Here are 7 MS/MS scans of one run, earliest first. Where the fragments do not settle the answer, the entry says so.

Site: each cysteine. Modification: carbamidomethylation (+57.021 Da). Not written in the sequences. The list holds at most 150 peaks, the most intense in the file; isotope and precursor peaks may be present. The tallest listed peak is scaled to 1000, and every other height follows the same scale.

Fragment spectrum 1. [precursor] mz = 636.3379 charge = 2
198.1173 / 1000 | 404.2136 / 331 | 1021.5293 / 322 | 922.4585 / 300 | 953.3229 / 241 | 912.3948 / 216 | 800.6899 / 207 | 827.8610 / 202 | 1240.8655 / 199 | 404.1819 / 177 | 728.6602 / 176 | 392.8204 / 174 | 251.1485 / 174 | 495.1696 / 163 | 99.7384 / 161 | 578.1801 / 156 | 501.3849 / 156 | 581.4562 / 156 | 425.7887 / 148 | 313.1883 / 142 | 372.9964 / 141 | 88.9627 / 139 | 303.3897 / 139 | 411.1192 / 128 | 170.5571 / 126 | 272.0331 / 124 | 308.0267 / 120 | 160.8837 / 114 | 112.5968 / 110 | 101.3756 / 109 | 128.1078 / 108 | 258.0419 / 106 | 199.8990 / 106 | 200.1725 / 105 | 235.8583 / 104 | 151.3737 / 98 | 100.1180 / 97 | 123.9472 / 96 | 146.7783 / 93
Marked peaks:
922.4585  y8
1021.5293  y9
251.1485  b2
Leading candidate: IHVSDSTQTKR (prob. 55%) / something unlisted (prob. 45%)
Neutral mass: 1270.661 Da

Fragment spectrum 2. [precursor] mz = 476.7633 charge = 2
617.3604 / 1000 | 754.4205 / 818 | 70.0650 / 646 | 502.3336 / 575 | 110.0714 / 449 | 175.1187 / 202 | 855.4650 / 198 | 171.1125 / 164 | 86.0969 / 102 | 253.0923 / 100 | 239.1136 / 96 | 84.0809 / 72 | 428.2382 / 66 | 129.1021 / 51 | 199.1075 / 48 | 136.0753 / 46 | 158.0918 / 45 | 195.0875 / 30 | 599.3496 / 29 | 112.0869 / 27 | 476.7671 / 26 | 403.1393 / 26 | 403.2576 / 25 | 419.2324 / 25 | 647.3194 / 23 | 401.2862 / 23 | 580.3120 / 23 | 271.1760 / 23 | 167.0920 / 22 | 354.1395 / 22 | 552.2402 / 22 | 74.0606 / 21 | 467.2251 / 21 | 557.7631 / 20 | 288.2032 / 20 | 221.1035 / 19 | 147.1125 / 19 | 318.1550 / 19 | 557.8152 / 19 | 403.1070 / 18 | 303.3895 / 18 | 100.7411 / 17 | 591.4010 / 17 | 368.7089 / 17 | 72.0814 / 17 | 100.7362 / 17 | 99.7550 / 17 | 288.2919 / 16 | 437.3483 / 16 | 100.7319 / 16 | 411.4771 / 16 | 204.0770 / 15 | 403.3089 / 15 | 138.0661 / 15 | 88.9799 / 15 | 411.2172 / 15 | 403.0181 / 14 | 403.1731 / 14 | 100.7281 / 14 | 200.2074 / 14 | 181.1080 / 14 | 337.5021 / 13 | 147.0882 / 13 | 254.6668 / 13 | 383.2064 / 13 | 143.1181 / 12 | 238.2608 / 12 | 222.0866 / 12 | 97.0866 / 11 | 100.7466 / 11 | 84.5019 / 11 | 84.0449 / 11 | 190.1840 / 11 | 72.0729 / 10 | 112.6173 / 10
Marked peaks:
175.1187  y1
288.2032  y2
401.2862  y3
502.3336  y4
617.3604  y5
754.4205  y6
855.4650  y7
428.2382  y7^2
199.1075  b2
552.2402  b5
158.0918  y1-17
271.1760  y2-17
599.3496  y5-18
368.7089  y6-18^2
419.2324  y7-18^2
318.1550  b3-18
647.3194  b6-18
171.1125  a2
476.7671  precursor^2
221.1035  internal TH-18
239.1136  internal TH
253.0923  internal HD
354.1395  internal THD
467.2251  internal HDTI
70.0650  immonium P
74.0606  immonium T
86.0969  immonium L/I
110.0714  immonium H
112.0869  immonium R-17
Leading candidate: PTHDTIIR (prob. 90%)
Calculated monoisotopic mass: 951.5138 Da | Cleavages seen: 7 of 7 | Neutral mass: 951.512 Da

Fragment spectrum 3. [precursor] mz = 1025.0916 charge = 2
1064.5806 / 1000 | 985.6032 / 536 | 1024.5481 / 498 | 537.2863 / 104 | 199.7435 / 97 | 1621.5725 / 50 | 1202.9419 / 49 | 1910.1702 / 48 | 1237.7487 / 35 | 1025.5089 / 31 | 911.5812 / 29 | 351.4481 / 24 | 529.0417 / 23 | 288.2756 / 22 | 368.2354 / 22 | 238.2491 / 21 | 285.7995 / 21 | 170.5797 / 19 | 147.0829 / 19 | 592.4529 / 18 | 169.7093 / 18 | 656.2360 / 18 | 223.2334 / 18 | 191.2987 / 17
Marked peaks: no assignments
Leading candidate: no confident match
Neutral mass: 2048.169 Da

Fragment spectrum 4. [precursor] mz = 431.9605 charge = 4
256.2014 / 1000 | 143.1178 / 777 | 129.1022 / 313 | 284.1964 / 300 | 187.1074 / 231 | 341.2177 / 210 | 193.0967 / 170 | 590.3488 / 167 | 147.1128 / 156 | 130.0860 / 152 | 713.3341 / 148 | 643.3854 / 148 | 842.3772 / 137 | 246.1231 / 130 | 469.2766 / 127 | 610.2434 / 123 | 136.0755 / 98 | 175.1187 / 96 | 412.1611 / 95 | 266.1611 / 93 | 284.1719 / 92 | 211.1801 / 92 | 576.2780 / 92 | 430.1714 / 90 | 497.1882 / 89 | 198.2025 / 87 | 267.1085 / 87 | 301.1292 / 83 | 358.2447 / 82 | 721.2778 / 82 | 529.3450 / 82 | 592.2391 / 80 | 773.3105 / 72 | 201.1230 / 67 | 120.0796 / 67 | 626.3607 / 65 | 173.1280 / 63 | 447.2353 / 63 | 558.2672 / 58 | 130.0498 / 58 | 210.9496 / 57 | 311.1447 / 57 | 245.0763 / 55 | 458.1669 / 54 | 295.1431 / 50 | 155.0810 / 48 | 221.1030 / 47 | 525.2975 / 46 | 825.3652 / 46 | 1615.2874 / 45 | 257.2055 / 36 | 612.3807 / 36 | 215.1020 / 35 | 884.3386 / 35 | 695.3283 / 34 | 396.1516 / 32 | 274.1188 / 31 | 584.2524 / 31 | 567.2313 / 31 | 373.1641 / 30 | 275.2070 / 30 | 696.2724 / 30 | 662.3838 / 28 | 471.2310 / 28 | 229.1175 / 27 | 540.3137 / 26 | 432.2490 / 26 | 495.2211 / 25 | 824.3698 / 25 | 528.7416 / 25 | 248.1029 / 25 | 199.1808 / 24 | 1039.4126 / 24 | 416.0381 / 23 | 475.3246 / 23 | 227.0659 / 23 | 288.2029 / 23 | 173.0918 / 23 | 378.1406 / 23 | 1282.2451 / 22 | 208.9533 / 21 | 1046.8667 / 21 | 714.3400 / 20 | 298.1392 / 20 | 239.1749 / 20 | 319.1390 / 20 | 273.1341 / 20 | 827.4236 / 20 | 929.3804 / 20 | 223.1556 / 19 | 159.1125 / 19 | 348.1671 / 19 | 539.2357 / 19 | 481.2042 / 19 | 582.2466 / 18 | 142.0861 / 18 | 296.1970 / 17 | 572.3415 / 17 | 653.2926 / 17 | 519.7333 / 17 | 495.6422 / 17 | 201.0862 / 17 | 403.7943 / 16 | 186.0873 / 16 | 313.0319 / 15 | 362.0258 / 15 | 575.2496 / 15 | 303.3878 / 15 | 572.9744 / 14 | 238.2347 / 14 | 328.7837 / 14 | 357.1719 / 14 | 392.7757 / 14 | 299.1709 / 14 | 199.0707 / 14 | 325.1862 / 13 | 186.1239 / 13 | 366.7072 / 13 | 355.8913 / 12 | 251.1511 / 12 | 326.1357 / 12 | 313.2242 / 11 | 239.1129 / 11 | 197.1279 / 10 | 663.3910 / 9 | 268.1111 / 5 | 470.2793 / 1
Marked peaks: no assignments
Leading candidate: none found
Neutral mass: 1723.813 Da

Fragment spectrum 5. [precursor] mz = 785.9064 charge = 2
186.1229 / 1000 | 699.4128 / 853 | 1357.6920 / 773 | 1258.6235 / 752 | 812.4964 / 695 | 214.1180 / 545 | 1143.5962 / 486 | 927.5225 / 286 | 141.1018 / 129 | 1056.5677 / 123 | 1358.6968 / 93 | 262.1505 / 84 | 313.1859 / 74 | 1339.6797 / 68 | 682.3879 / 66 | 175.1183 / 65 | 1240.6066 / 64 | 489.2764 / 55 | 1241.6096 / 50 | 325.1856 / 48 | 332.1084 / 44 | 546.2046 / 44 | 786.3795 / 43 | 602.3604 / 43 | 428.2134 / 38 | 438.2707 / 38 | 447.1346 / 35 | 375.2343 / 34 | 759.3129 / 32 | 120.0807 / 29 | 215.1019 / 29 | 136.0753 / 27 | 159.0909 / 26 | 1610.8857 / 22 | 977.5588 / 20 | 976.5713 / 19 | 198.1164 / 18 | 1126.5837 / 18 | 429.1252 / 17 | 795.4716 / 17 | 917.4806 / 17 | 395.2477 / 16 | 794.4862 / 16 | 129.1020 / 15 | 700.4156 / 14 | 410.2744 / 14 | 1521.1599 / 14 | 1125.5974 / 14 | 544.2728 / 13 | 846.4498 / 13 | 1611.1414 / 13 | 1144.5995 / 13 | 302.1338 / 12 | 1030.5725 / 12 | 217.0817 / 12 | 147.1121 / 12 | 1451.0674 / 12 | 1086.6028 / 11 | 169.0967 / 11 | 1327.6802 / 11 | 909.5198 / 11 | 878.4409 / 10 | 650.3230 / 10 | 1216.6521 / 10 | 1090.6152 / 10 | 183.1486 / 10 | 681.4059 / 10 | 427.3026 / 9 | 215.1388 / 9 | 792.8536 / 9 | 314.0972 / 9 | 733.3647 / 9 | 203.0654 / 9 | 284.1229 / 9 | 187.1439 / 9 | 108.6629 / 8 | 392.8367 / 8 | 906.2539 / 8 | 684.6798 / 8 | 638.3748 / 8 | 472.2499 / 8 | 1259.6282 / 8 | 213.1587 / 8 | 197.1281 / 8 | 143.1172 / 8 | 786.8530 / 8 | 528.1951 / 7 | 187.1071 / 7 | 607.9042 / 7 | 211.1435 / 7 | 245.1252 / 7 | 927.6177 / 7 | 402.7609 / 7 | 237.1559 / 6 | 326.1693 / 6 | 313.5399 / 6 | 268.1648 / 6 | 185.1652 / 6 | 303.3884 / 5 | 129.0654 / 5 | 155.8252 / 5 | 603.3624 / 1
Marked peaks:
175.1183  y1
262.1505  y2
375.2343  y3
846.4498  y8
245.1252  y2-17
650.3230  b6-18
Leading candidate: KSDLSHGNRGGSLSR (prob. 50%) / something unlisted (prob. 50%)
Neutral mass: 1569.798 Da

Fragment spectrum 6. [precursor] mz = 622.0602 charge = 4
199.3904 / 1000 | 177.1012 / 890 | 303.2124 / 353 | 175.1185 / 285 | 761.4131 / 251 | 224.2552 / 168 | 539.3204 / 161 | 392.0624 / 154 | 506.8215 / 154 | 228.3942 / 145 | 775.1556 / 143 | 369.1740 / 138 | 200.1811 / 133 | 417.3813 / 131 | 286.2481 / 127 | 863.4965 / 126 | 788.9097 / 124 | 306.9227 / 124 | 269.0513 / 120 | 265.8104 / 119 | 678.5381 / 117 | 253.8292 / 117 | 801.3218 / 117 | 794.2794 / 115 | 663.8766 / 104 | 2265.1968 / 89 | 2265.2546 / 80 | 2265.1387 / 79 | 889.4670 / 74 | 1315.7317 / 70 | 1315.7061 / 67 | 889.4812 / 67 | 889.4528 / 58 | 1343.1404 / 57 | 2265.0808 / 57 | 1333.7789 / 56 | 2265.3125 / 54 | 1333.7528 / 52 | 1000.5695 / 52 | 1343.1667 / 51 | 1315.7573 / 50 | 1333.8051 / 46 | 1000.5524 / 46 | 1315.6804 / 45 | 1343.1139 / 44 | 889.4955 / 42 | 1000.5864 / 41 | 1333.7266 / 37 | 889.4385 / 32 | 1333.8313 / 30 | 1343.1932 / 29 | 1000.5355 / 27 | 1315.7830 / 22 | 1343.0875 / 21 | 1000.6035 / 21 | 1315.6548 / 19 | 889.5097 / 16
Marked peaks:
175.1185  y1
303.2124  y2
761.4131  y6
889.4670  y7
1315.7317  y11
177.1012  a2
Leading candidate: GFSADGVEGHNVAELLQTELDKR (prob. 60%) / something unlisted (prob. 40%)
Neutral mass: 2484.212 Da

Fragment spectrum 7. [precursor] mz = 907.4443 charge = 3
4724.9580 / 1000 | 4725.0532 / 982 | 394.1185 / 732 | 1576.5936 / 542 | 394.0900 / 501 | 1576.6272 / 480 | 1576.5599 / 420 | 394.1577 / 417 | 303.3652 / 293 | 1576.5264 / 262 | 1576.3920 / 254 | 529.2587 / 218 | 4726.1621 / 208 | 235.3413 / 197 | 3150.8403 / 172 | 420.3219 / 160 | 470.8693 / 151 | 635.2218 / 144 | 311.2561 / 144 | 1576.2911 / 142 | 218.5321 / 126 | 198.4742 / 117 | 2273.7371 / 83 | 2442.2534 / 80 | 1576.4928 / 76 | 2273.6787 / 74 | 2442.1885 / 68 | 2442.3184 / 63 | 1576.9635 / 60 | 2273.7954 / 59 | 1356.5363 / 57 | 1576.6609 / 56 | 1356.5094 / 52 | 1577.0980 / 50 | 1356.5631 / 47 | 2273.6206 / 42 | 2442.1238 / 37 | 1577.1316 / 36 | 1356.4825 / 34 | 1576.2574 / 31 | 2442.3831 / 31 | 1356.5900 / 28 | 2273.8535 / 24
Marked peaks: no assignments
Leading candidate: none found
Neutral mass: 2719.311 Da

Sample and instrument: Sample origin: Schistosoma mansoni. Conditions of this sample: material: esophageal fragment of adult worm; time: adult, 45 days after mouse infection. Protein cleavage by trypsin. Instrument of acquisition: Q Exactive HF.